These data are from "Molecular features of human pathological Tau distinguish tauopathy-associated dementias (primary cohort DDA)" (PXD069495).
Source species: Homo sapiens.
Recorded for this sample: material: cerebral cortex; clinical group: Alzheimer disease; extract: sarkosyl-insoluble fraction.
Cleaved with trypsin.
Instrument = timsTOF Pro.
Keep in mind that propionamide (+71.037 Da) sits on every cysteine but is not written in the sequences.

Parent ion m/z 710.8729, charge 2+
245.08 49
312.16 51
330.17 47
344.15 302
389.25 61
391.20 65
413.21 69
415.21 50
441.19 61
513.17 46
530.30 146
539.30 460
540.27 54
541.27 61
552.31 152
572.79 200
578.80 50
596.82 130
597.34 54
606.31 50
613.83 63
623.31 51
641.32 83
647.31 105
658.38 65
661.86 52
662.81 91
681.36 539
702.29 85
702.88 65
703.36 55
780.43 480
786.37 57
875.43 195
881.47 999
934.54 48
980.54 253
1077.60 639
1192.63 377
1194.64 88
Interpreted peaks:
- 389.25: y3 +ITR
- 552.31: y4 +Y
- 681.36: y5 +E
- 780.43: y6 +V
- 881.47: y7 +T
- 980.54: y8 +V
- 1077.60: y9 +P
- 539.30: y9²⁺
- 1192.63: y10 +D
- 596.82: y10²⁺
- 344.15: b3 +VED
- 441.19: b4 +P
- 540.27: b5 +V
- 641.32: b6 +T
- 530.30: y9-H2O²⁺
- 623.31: b6-H2O
- 245.08: int ED
- 312.16: int DPV
- 330.17: int TVE
Top candidate: VEDPVTVEYITR
Chance of being right: 99%
Chemical formula: C63H101N15O22
Theoretical neutral mass: 1419.7246 Da
Precursor mass error: +4.7 ppm
Bond coverage: 8 of 11
Neutral mass: 1419.731 Da
Stretches of unproven order: V1-E2, I10-R12